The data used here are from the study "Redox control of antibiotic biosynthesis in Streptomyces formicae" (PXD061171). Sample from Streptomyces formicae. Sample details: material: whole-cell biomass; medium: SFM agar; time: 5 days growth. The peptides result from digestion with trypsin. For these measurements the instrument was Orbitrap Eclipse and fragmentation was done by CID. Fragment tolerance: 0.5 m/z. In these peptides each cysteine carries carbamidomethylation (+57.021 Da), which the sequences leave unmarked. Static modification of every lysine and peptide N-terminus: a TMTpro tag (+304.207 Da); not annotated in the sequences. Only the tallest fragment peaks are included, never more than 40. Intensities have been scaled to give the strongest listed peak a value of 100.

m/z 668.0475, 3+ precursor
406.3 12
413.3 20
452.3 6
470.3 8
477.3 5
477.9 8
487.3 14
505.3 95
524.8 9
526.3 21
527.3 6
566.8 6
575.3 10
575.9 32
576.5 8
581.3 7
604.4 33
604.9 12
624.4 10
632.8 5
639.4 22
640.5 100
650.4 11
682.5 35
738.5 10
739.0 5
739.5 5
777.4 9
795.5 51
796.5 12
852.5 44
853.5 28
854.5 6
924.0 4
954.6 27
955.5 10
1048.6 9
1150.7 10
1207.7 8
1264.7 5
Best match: FETIGPVTDVLLTHR
Confidence: very strong
Alternatives: none found
Mods: only the fixed ones
Molecular formula: C85[13C]7H149N21[15N]2O26
Mass error: -0.6 ppm
Bond coverage: 10 of 14
Organism: Streptomyces formicae
Observed mass: 2001.121 Da
Marked peaks: y3 +THR at 413.3 | y4 +L at 526.3 | y5 +L at 639.4 | y6 +V at 738.5 | y8 +TD at 954.6 | y8++ at 477.9 | y10 +PV at 1150.7 | y11 +G at 1207.7 | y11++ at 604.4 | b1 +F at 452.3 | b2 +E at 581.3 | b5 +TIG at 852.5 | b7 +PV at 1048.6 | b7++ at 524.8 | b8++ +T at 575.3 | b9 +D at 1264.7 | b9++ at 632.8 | b11++ +VL at 739.0 | b4-H2O at 777.4 | b10++ or b3 at 682.5 | b4 or b12++ at 795.5 | y8 isotope at 955.5